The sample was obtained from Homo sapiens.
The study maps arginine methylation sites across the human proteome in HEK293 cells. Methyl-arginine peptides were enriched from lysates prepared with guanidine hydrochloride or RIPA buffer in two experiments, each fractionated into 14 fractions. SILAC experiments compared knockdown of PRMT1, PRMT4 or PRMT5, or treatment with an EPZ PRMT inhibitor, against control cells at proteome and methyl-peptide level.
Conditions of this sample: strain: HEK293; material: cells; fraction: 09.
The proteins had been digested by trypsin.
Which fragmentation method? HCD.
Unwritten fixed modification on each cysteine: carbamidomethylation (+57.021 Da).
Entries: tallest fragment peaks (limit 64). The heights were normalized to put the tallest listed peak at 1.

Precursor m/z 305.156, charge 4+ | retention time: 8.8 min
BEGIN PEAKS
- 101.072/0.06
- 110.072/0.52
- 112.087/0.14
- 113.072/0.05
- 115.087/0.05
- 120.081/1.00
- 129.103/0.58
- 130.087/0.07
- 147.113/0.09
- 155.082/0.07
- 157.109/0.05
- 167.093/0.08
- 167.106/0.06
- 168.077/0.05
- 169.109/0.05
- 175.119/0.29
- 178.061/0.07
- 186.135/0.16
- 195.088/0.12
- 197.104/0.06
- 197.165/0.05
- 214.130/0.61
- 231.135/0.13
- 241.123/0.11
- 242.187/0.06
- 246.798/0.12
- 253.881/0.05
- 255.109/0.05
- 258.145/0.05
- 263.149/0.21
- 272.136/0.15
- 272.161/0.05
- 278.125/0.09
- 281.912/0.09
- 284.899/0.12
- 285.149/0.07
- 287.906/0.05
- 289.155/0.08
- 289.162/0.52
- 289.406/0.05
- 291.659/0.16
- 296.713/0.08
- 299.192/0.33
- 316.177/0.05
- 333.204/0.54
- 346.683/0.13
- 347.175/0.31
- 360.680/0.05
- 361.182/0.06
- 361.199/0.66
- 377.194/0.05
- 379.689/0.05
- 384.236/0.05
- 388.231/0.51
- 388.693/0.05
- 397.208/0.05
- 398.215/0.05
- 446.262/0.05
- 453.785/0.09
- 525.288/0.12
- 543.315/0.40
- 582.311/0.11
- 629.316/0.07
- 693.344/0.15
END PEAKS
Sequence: RGFM[Oxidation]QGHVNR [0.99]
Modifications: oxidation on M4; Elemental formula: C50H80N20O14S; Theoretical neutral mass: 1216.5884 Da; Share of listed intensity explained: 64%; Bonds covered: 7 of 9; Species: Homo sapiens
Peak identities:
mz,ion
101.072,immonium Q
110.072,immonium H
112.087,immonium R-NH3
120.081,immonium F
157.109,y1-H2O
167.093,internal-GH-CO
175.119,y1
186.135,a2
195.088,internal-GH
197.104,b2-NH3
214.130,b2
263.149,y4²⁺
272.136,y2-NH3
289.155,p-CH4SO⁴⁺
289.162,y2
289.406,p-CH4SO⁴⁺ 13C
291.659,y5²⁺
333.204,a3
347.175,y6-NH3²⁺
361.199,b3
388.231,y3
525.288,y4
582.311,y5
629.316,b6-CH4SO
693.344,y6-NH3